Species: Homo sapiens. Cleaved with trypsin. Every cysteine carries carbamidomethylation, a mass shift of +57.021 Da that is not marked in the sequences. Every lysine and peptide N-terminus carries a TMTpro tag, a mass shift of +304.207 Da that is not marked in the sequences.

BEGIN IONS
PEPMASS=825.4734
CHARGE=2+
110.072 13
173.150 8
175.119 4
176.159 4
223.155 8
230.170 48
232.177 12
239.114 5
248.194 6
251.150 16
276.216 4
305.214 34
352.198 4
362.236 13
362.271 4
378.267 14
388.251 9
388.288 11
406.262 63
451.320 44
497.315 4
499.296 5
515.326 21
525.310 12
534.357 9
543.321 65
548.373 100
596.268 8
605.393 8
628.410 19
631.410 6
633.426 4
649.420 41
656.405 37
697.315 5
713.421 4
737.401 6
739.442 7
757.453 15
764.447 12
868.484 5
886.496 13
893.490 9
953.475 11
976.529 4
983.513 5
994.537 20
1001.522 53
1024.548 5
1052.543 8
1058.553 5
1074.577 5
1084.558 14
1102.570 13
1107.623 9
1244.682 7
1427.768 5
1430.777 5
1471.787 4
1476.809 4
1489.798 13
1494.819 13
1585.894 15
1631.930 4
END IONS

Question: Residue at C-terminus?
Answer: That is lysine (K).

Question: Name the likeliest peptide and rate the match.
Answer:
1. THLTEDTPK (0.99)

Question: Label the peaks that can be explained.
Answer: y2 at 548.37, b2 at 543.32, b1 at 406.26, b6 at 1001.52, y1 at 451.32, y3 at 649.42, b3 at 656.41, intact tag at 305.21, a2 at 515.33, y6 at 994.54, a3 at 628.41, int(HL) at 251.15, b4 at 757.45, b7-H2O at 1084.56, a1 at 378.27, b7 at 1102.57, imm. H at 110.07, b5 at 886.50, b2-H2O at 525.31, y4 at 764.45, y5 at 893.49, y7 at 1107.62, int(HL-CO) at 223.16, y8 at 1244.68, b4-H2O at 739.44, y3-H2O at 631.41, b6-H2O at 983.51, b5-H2O at 868.48, a7 at 1074.58, int(HLT) at 352.20, y6-H2O at 976.53